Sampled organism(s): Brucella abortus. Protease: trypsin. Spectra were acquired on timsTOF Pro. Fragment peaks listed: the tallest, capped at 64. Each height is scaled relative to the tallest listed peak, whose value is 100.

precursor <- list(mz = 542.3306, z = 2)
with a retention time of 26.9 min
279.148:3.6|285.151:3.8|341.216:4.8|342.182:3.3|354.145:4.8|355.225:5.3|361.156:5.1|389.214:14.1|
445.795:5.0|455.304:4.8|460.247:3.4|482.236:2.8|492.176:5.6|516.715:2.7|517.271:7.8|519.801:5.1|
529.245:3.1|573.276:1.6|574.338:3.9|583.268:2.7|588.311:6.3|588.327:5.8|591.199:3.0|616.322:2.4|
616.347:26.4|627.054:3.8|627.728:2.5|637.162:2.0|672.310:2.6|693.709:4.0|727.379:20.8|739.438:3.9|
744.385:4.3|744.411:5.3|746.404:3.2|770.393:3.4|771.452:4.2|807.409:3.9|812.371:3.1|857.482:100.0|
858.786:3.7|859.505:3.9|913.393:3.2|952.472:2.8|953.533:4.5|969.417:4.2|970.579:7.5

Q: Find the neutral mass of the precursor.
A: (m/z − 1.00728) × 2 = 1082.647 Da.

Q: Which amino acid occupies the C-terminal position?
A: Lysine, K.

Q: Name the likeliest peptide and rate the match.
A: LILQVQNAGK
Est. probability: 0.99
Next best: none found

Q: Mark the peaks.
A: y4 389.214 | y5 517.271 | y6 616.347 | y7-NH3 727.379 | y7 744.411 | y8 857.482 | y9-NH3 953.533 | y9 970.579